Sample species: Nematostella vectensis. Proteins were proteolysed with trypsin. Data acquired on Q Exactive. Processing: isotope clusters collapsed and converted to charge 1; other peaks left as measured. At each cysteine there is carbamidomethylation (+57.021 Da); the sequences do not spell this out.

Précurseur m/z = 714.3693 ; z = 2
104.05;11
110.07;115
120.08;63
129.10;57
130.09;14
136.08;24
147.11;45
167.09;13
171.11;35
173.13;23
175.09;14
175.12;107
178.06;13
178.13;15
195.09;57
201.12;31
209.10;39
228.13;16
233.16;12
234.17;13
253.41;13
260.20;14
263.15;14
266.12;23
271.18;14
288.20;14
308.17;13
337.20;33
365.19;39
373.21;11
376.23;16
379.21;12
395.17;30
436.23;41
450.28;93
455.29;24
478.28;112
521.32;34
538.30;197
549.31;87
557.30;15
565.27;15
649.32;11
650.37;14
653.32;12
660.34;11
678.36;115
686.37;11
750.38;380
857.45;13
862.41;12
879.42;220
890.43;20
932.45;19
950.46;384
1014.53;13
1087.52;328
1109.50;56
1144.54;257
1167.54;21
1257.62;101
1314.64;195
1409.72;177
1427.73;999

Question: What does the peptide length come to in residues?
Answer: Residues: 13.

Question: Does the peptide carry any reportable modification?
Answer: No modification to report.

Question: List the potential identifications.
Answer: IGLGHAEPDSYLR, probability 99%

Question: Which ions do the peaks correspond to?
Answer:
110.07 imm H
136.08 imm Y
167.09 int. GH-CO
171.11 b2+
175.12 y1+
195.09 int. GH
209.10 int. HA
228.13 int. GLG
266.12 int. GHA
271.18 y2-NH3+
288.20 y2+
308.17 int. LGH
365.19 int. GLGH
379.21 b8-H2O++
395.17 int. GHAE
450.28 a5+
478.28 b5+
521.32 a6+
538.30 y4+
549.31 b6+
653.32 y5+
660.34 b7-H2O+
678.36 b7+
750.38 y6+
879.42 y7+
890.43 b9+
932.45 y8-H2O+
950.46 y8+
1087.52 y9+
1144.54 y10+
1257.62 y11+
1314.64 y12+
1427.73 parent+